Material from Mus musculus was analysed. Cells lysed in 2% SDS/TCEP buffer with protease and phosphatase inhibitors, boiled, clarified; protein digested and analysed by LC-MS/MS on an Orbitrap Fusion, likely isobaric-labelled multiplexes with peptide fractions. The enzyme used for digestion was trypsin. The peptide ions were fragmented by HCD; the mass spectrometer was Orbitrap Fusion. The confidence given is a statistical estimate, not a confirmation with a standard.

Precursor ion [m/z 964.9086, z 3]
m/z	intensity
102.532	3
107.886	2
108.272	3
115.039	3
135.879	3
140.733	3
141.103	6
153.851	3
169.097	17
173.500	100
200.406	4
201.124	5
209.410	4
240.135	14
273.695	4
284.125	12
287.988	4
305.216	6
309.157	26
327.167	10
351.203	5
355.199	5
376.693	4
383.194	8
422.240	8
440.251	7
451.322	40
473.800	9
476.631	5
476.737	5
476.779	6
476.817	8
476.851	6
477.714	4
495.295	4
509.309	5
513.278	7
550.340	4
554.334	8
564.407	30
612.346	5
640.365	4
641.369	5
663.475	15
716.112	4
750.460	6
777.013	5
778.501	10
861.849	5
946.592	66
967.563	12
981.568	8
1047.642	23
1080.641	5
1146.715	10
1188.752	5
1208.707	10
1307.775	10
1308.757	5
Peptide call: VGGINLLTAGALAGVPAASLVTPADVIK[TMTpro] (90%)
Chemical formula: C125[13C]7H227N31[15N]2O38; Mass error: +0.7 ppm; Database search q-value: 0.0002; Protein: Electrogenic aspartate/glutamate antiporter SLC25A12, mitochondrial (Slc25a12, Q8BH59); Location: 516-543; Species: Mus musculus; Observed mass: 2891.704 Da
What each peak is: y6 946.592 | y1 451.322 | y2 564.407 | y7 1047.642 | internal-PA 169.097 | y3 663.475 | internal-PAA 240.135 | internal-PAD 284.125 | b11 967.563 | b15 1307.775 | internal-PAAS 327.167 | b14 1208.707 | y8 1146.715 | y4 778.501 | y6(2+) 473.800 | b6 554.334 | internal-PADV 383.194 | internal-PAASL 440.251 | b8-H2O 750.460 | tag ion 305.216 | internal-PA-CO 141.103 | internal-SL 201.124 | b12 1080.641